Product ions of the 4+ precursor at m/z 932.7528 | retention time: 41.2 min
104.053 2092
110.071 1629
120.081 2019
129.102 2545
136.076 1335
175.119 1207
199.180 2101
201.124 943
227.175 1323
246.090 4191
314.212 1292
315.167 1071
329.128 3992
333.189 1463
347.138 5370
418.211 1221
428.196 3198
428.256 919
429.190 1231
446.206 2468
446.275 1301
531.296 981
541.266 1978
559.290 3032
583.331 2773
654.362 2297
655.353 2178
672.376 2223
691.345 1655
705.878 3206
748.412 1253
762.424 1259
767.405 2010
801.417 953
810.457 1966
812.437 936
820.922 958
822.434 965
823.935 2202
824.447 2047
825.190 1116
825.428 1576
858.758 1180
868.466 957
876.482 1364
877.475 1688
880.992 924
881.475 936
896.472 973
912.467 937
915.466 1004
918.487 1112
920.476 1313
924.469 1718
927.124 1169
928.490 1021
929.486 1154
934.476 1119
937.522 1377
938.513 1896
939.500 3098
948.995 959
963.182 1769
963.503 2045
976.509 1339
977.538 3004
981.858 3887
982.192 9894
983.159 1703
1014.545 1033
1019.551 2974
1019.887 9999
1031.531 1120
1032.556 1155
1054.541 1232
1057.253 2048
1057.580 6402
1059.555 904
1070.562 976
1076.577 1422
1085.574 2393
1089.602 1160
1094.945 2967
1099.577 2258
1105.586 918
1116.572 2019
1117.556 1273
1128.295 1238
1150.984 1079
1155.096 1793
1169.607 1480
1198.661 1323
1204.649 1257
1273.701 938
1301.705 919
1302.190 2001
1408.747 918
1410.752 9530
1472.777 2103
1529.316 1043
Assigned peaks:
- 175.119: y1
- 333.189: y3
- 446.275: y4
- 583.331: y5
- 810.457: y7
- 938.513: y8
- 1085.574: y9
- 1198.661: y10
- 1410.752: y12
- 705.878: y12 2+
- 762.424: y13 2+
- 948.995: y16 2+
- 1105.586: y19 2+
- 1155.096: y20 2+
- 1204.649: y21 2+
- 1301.705: y23 2+
- 981.858: y28 3+
- 1019.551: y29 3+
- 1057.253: y30 3+
- 1094.945: y31 3+
- 246.090: b2
- 347.138: b3
- 446.206: b4
- 559.290: b5
- 672.376: b6
- 428.256: y4-H2O
- 329.128: b3-H2O
- 428.196: b4-H2O
- 654.362: b6-H2O
- 655.353: b6-NH3
- 418.211: a4
- 531.296: a5
- 928.490: precursor-NH3 4+
- 199.180: int(LI-CO)
- 201.124: int(TV)
- 227.175: int(LI)
- 315.167: int(NTV)
- 104.053: immonium M
- 110.071: immonium H
- 120.081: immonium F
- 982.192: y28 3+ iso1
- 1019.887: y29 3+ iso1
- 1057.580: y30 3+ iso1
Peptide matches:
#1 MNTVLIIGAGGVGHVVANKC[Propionamide]AQLPDIFQNIHLASR: medium, 70%
Measured neutral mass: 3726.982 Da

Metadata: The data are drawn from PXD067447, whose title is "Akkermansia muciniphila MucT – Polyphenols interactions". The sample derives from Akkermansia muciniphila ATCC BAA-835. Sample conditions: strain: MucT (ATCC BAA-835); material: cells; medium: basal medium; treatment: vehicle control; time: 12 h. Peptides were produced with trypsin as the protease. Instrument and fragmentation method: Orbitrap Exploris 480, HCD.